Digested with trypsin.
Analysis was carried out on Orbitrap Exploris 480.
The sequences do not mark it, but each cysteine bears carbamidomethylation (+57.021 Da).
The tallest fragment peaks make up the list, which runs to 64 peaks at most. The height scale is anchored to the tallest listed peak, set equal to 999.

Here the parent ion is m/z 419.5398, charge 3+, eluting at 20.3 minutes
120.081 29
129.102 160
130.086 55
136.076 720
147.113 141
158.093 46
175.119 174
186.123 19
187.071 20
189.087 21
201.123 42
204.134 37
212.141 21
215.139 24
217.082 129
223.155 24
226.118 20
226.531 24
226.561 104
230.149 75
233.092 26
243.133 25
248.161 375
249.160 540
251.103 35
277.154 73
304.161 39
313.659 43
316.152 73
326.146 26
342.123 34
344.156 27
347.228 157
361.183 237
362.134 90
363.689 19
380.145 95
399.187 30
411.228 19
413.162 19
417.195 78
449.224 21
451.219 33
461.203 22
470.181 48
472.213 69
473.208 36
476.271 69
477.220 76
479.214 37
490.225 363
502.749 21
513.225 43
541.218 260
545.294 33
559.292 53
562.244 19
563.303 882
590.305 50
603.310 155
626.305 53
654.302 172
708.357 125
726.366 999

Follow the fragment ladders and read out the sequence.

Precursor: m/z 419.5398; charge: 3+; neutral mass: 1255.598 Da.

y ions read from the C-terminal end; the starting point is water plus a proton (19.018):
y1 175.119: +156.101 = R
y2 304.161: +129.042 = E
y3 361.183: +57.022 = G
y4 490.225: +129.042 = E
y5 603.310: +113.085 = L/I
Subtract the last y ion from the whole peptide (MH+): 653.29 = a gap, left open

Starting from a proton (1.007), the b series reads from the N-terminus:
b? 342.123: +341.116 = a gap, left open
b? 413.162: +71.039 = A
b? 470.181: +57.019 = G
b? 541.218: +71.037 = A
b? 654.302: +113.084 = L/I

Reading, N- to C-terminus: <gap 341.116>AGALLEGER (unresolved stretches are given as masses). Read L as L or I.

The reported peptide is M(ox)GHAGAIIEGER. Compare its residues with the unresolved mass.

341.116: M(ox)GH, 341.116 by calculation
Total: 1255.598 Da calculated, 1255.598 Da from the precursor.

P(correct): 99%
Assigned peaks: [(175.119, "y1"), (304.161, "y2"), (361.183, "y3"), (490.225, "y4"), (603.310, "y5"), (342.123, "b3"), (413.162, "b4"), (470.181, "b5"), (541.218, "b6"), (654.302, "b7"), (158.093, "y1-NH3"), (344.156, "y3-NH3"), (472.213, "y4-H2O"), (477.220, "b6-CH4SO"), (590.305, "b7-CH4SO"), (513.225, "a6"), (626.305, "a7")]
Probably mixed in: IYSEVTK, charge 2, m/z 420.23; its peaks: y1 147.113, y2 248.161, b2 277.154, y3 347.228, y4 476.271, y5 563.303, y6 726.366